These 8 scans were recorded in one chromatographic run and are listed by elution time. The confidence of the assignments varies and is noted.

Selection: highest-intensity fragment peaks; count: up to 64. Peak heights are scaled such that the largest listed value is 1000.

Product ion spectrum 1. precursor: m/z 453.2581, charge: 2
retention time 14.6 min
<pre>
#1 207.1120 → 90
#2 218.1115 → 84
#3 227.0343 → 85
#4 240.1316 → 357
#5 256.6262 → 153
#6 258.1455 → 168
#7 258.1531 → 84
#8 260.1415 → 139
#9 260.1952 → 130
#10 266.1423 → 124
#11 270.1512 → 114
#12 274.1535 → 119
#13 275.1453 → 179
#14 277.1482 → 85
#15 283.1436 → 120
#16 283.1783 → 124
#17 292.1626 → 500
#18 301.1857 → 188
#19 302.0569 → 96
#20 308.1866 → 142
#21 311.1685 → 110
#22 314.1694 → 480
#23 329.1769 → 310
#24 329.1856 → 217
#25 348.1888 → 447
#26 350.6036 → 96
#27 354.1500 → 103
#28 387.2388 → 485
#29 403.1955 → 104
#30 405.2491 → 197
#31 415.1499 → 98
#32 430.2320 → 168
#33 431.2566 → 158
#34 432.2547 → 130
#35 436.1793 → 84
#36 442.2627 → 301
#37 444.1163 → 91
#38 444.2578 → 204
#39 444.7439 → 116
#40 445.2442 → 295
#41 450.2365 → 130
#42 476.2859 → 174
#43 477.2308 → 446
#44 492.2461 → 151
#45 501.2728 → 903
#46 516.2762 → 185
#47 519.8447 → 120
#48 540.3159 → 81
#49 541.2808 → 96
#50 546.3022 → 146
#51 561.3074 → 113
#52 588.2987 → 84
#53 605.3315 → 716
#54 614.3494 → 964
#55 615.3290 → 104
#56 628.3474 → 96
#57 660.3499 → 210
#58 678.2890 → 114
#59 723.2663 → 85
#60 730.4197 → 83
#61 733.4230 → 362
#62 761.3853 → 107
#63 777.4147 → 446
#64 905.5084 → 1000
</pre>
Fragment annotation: 301.1857 -> y3; 430.2320 -> y4; 501.2728 -> y5; 614.3494 -> y6; 777.4147 -> y7; 292.1626 -> b2; 405.2491 -> b3; 476.2859 -> b4; 605.3315 -> b5; 733.4230 -> b6; 283.1783 -> y3-H2O; 274.1535 -> b2-H2O; 387.2388 -> b3-H2O; 588.2987 -> b5-NH3; 444.2578 -> precursor-H2O++; 444.7439 -> precursor-NH3++; 905.5084 -> precursor; 314.1694 -> internal LAE; 348.1888 -> internal YLA; 442.2627 -> internal LAEK; 477.2308 -> internal YLAE
Best candidate: KYLAEKPG
Probability correct: 0.99
Could also be: none
Modifications: none
Elemental formula: C42H68N10O12
Order taken from the database: P7-G8

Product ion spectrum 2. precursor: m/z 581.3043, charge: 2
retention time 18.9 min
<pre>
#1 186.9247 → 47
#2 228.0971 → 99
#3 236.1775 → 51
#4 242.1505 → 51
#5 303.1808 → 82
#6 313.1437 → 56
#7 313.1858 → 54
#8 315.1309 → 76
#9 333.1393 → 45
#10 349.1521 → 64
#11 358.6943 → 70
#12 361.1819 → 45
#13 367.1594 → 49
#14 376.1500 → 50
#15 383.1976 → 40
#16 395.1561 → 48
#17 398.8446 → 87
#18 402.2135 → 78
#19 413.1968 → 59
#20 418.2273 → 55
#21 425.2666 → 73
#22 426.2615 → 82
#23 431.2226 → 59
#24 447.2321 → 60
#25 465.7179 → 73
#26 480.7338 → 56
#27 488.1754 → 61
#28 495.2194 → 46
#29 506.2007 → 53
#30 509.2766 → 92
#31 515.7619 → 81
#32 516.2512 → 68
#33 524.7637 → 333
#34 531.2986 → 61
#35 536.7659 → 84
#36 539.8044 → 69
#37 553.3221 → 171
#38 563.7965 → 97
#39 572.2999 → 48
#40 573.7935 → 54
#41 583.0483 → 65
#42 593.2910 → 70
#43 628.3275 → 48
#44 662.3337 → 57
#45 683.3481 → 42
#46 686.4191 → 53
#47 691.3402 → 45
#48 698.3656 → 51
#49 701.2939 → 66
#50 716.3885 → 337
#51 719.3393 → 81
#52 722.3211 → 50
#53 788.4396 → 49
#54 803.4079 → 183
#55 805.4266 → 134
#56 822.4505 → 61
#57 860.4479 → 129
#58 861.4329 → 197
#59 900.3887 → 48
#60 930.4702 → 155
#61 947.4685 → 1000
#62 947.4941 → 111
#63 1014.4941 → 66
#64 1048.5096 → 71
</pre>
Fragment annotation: 425.2666 -> y3; 553.3221 -> y4; 716.3885 -> y5; 358.6943 -> y5++; 803.4079 -> y6; 402.2135 -> y6++; 860.4479 -> y7; 947.4685 -> y8; 1048.5096 -> y9; 524.7637 -> y9++; 465.7179 -> y8-NH3++; 515.7619 -> y9-H2O++; 516.2512 -> y9-NH3++; 719.3393 -> b7-H2O; 572.2999 -> precursor-H2O++; 242.1505 -> internal QL; 333.1393 -> internal TSGS; 395.1561 -> internal SGSY
Best candidate: LTSGSYQLHR
Probability correct: 0.99
Could also be: none
Modifications: none
Elemental formula: C50H80N16O16
Order taken from the database: L8-R10

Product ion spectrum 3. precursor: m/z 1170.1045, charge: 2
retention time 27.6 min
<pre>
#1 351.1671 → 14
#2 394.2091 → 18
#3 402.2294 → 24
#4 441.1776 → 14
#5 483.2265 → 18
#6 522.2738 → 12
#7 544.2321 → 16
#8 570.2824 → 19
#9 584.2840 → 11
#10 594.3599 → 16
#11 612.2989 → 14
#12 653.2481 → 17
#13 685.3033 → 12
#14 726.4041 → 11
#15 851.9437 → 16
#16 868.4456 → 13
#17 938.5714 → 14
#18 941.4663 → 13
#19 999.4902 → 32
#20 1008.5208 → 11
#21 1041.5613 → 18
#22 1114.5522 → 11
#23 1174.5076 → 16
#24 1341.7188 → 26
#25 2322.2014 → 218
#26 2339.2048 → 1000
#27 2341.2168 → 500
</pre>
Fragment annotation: 938.5714 -> y9; 1041.5613 -> y21++; 544.2321 -> b5; 1114.5522 -> b11; 2339.2048 -> precursor
Best candidate: QEQASSGVVIN[Deamidated]GTEPGKPITPTK
Probability correct: 0.50
Could also be: anything else 0.50

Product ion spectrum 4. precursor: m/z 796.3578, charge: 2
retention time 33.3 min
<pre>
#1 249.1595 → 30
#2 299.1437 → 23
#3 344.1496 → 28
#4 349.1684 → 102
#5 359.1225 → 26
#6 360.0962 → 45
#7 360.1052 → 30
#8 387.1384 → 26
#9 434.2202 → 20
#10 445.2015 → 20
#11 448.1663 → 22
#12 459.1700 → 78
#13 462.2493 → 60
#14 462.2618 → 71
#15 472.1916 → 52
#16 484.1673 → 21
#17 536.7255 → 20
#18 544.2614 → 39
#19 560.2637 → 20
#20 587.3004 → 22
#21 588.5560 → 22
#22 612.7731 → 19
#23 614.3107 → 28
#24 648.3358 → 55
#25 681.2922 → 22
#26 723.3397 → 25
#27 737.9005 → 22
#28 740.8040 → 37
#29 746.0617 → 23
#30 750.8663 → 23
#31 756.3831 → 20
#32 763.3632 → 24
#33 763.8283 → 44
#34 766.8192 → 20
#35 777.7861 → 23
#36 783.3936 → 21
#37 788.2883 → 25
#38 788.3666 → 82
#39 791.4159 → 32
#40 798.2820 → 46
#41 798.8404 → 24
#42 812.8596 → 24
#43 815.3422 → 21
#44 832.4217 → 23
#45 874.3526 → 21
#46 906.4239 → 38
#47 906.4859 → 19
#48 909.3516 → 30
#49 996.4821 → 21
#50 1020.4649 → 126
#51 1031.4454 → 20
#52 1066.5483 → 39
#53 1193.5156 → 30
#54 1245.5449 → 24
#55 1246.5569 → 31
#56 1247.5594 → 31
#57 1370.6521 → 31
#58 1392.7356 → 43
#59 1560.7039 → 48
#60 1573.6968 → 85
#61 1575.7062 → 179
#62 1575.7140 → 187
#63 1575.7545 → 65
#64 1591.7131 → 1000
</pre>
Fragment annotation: 349.1684 -> y3; 462.2618 -> y4; 648.3358 -> y5; 906.4239 -> y7; 1020.4649 -> y8; 560.2637 -> y9++; 344.1496 -> b3; 815.3422 -> b7; 445.2015 -> y7-NH3++; 1591.7131 -> precursor
Best candidate: IN[Deamidated]DEVNEEWISDK
Probability correct: 0.85
Could also be: anything else 0.15
Modifications: deamidation on N2
Elemental formula: C68H102N16O28
Order taken from the database: I1-D3, S11-K13

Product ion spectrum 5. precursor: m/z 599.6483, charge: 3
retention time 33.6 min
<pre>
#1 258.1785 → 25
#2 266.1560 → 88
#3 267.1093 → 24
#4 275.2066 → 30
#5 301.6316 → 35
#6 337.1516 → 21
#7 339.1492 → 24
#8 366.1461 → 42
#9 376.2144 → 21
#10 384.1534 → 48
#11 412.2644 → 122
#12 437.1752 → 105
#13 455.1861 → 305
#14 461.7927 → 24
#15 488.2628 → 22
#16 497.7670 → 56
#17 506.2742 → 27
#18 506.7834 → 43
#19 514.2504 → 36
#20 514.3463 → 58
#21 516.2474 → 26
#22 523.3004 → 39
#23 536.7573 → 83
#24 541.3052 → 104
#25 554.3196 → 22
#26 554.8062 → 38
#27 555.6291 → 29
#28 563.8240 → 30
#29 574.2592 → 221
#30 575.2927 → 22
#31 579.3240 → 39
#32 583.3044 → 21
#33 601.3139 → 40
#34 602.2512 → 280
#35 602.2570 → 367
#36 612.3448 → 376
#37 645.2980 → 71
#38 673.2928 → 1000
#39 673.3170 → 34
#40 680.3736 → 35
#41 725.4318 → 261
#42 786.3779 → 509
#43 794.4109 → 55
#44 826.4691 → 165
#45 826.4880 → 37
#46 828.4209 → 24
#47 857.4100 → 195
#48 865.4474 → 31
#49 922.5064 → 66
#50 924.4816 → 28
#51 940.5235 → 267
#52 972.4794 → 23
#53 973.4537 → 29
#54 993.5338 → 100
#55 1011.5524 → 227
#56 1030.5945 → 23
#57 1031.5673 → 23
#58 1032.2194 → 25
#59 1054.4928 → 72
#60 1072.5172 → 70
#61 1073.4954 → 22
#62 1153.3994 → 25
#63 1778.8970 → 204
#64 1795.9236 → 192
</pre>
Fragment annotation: 275.2066 -> y2; 412.2644 -> y3; 541.3052 -> y4; 612.3448 -> y5; 725.4318 -> y6; 826.4691 -> y7; 940.5235 -> y8; 1011.5524 -> y9; 506.2742 -> y9++; 384.1534 -> b4; 455.1861 -> b5; 602.2570 -> b6; 673.2928 -> b7; 786.3779 -> b8; 857.4100 -> b9; 1072.5172 -> b11; 258.1785 -> y2-NH3; 523.3004 -> y4-H2O; 922.5064 -> y8-H2O; 993.5338 -> y9-H2O; 497.7670 -> y9-NH3++; 554.3196 -> y10-NH3++; 366.1461 -> b4-H2O; 437.1752 -> b5-H2O; 1054.4928 -> b11-H2O; 574.2592 -> a6; 645.2980 -> a7; 267.1093 -> internal EH
Best candidate: QADS[Dehydrated]AFALANTIAEHKK
Probability correct: 0.50
Could also be: QAD[Dehydrated]SAFALANTIAEHKK 0.35
These differ only in where the modification sits.

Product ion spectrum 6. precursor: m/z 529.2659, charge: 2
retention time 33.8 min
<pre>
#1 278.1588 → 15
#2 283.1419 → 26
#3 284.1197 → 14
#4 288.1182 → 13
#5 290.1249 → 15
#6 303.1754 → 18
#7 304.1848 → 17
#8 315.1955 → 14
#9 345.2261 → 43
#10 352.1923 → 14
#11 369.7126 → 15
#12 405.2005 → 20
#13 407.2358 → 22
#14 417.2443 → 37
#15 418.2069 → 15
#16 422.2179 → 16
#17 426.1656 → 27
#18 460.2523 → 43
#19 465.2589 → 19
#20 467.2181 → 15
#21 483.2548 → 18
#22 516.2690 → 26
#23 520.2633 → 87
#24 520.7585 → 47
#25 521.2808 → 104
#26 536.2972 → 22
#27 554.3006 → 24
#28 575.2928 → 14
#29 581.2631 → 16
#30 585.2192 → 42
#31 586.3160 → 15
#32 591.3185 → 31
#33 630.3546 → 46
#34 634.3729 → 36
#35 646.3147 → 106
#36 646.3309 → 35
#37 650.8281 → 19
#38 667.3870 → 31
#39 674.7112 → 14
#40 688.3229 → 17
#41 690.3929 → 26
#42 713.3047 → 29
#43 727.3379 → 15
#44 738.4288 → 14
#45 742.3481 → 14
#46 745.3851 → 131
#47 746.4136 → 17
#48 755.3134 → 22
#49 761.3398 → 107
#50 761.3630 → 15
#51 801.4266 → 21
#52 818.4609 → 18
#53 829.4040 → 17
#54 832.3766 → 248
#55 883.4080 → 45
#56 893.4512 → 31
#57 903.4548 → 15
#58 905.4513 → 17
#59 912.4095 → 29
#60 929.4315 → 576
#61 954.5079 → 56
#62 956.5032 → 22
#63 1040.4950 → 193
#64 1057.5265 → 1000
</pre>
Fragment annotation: 345.2261 -> y3; 460.2523 -> y4; 646.3147 -> y6; 761.3398 -> y7; 832.3766 -> y8; 929.4315 -> y9; 483.2548 -> b5; 713.3047 -> b7; 883.4080 -> b9; 912.4095 -> y9-NH3; 581.2631 -> b6-NH3; 520.2633 -> precursor-H2O++; 520.7585 -> precursor-NH3++; 1057.5265 -> precursor
Best candidate: KPADADDVAR
Probability correct: 0.99
Could also be: none
Modifications: none
Elemental formula: C43H72N14O17
Order taken from the database: V8-A9

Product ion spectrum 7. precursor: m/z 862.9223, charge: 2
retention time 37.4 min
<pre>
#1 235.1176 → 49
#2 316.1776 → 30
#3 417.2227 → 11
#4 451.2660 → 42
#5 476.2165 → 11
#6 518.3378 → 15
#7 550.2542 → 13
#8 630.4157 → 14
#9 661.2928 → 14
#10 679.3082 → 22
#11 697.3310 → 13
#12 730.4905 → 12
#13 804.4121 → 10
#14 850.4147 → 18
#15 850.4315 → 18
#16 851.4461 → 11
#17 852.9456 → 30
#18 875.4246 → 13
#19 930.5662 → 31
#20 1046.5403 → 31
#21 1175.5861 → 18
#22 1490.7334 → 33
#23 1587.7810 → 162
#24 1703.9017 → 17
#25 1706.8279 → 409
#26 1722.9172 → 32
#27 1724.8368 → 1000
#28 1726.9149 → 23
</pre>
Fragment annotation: 451.2660 -> y3; 850.4147 -> y6; 1046.5403 -> y8; 1175.5861 -> y9; 1490.7334 -> y12; 1587.7810 -> y13; 235.1176 -> b2; 550.2542 -> b5; 679.3082 -> b6; 875.4246 -> b8; 316.1776 -> b3-H2O; 417.2227 -> b4-H2O; 661.2928 -> b6-H2O; 1724.8368 -> precursor
Best candidate: HPVTDEPVHFDLYR
Probability correct: 0.90
Could also be: none
Modifications: none
Elemental formula: C79H113N21O23
Order taken from the database: V3-D5, P7-V8, H9-D11, L12-R14

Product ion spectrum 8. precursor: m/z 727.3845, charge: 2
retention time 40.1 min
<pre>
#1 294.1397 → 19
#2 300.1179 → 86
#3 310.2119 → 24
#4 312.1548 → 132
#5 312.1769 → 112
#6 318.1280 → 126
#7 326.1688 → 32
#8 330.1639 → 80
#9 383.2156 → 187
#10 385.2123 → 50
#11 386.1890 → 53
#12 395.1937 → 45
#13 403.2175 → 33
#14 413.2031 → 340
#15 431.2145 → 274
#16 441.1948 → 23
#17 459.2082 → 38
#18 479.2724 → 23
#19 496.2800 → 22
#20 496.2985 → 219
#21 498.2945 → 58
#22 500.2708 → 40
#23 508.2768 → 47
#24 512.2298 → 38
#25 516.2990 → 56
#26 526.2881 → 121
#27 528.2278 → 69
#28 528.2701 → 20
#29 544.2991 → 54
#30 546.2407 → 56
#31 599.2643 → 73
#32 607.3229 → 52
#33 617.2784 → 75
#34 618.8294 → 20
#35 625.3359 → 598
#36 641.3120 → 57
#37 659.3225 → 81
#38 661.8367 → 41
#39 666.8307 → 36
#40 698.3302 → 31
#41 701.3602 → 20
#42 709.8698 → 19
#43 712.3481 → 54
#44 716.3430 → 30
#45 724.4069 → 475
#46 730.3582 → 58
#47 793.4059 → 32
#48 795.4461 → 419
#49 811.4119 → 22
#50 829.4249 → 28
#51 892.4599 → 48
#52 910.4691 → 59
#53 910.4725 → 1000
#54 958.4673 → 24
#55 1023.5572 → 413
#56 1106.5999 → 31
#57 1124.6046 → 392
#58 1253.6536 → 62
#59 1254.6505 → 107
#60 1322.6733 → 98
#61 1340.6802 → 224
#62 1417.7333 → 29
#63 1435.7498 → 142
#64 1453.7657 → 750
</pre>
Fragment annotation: 312.1769 -> y2; 383.2156 -> y3; 496.2985 -> y4; 625.3359 -> y5; 724.4069 -> y6; 795.4461 -> y7; 910.4725 -> y8; 1023.5572 -> y9; 1124.6046 -> y10; 1253.6536 -> y11; 1340.6802 -> y12; 330.1639 -> b3; 431.2145 -> b4; 544.2991 -> b5; 659.3225 -> b6; 730.3582 -> b7; 829.4249 -> b8; 958.4673 -> b9; 479.2724 -> y4-NH3; 607.3229 -> y5-H2O; 892.4599 -> y8-H2O; 1106.5999 -> y10-H2O; 1322.6733 -> y12-H2O; 661.8367 -> y12-H2O++; 312.1548 -> b3-H2O; 413.2031 -> b4-H2O; 526.2881 -> b5-H2O; 641.3120 -> b6-H2O; 712.3481 -> b7-H2O; 811.4119 -> b8-H2O; 403.2175 -> a4; 516.2990 -> a5; 1453.7657 -> precursor; 300.1179 -> internal SET-H2O; 318.1280 -> internal SET; 459.2082 -> internal ETID
Best candidate: LSETIDAVELAHR
Probability correct: 0.99
Could also be: none
Modifications: none
Elemental formula: C62H104N18O22
Order taken from the database: H12-R13

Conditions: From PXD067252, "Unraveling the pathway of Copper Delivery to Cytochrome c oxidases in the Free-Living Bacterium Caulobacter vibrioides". This sample is of Caulobacter vibrioides NA1000 origin. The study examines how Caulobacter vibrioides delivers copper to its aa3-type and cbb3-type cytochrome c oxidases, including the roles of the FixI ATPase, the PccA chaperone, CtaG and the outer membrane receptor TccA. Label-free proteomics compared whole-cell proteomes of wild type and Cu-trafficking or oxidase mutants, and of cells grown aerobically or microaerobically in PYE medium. Experimental condition: strain: NA1000; material: whole cells. The enzyme used for digestion was trypsin. Recorded on timsTOF Pro.